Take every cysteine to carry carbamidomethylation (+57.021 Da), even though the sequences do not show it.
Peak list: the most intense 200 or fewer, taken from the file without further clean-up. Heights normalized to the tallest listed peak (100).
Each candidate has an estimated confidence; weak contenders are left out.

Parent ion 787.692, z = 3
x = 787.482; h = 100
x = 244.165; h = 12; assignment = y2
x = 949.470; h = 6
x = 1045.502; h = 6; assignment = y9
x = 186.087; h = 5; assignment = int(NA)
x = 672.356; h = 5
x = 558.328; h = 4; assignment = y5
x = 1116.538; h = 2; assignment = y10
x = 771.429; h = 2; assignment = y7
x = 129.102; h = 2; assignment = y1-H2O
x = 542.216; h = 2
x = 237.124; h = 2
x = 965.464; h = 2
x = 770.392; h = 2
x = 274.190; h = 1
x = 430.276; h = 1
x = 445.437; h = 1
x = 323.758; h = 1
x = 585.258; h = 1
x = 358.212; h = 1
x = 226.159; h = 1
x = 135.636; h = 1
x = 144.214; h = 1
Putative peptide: DDIDNSVATENAANCNVQSVPK 60%

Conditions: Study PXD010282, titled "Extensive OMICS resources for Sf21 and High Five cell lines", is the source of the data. Organisms in this study: Spodoptera frugiperda and Trichoplusia ni. The sample: strain: High Five; material: cells; extract: tryptic peptides, high pH reversed-phase prefractionated; method: MaxQuant Andromeda peak list, HCD FTMS. The peptides result from digestion with trypsin. Fragment m/z values are singly charged equivalents where a charge could be assigned, and as recorded otherwise.